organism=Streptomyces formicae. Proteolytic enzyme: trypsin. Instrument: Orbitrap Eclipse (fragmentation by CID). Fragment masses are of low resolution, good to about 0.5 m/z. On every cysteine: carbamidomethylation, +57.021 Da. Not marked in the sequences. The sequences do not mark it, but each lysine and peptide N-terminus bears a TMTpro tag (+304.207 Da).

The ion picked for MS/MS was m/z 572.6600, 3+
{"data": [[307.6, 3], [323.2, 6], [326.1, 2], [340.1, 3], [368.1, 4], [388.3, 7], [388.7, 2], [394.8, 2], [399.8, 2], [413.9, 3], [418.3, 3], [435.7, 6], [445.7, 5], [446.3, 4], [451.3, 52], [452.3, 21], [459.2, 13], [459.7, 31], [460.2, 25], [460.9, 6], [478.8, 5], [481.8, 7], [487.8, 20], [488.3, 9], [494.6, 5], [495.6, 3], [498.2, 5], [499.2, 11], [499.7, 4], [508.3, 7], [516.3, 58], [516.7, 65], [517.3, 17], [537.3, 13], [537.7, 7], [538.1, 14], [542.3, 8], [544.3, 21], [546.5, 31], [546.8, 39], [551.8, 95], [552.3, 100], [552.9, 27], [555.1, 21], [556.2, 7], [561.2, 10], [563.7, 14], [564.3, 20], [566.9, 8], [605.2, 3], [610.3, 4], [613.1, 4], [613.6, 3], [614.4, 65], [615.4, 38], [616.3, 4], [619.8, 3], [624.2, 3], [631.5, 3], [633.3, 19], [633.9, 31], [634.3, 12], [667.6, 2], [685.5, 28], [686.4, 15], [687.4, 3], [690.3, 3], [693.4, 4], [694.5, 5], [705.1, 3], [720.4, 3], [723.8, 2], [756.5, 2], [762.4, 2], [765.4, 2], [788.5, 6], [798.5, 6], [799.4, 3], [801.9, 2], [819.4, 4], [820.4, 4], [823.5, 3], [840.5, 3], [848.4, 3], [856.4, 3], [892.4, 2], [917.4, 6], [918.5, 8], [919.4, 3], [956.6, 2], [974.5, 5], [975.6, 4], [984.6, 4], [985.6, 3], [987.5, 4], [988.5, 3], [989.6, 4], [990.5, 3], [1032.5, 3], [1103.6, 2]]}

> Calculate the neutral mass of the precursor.
From (m/z − 1.00728) × 3 we get 1714.958 Da.

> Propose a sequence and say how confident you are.
MDGPNVLAYK (99%)

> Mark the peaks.
551.8 = b8++ | 614.4 = y2+ | 516.7 = b7++ | 451.3 = y1+ | 459.7 = b6++ | 685.5 = y3+ | 555.1 = y7++ | 452.3 = y1+ M+1 | 633.3 = b9++ | 686.4 = y3+ M+1 | 918.5 = b6+ | 798.5 = y4+ | 819.4 = b5+ | 919.4 = b6+ M+1 | 799.4 = y4+ M+1

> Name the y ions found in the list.
y1, y2, y3, y4 and y7.

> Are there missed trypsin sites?
No site was missed.

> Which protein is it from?
Pyrrolo-quinoline quinone repeat domain-containing protein (KY5_3345c, A0A291QA52), residues 545 to 554.

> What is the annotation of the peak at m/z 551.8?
Ion b8++ is the peak at m/z 551.8: the first 8 residues (MDGPNVLA), charge 2+.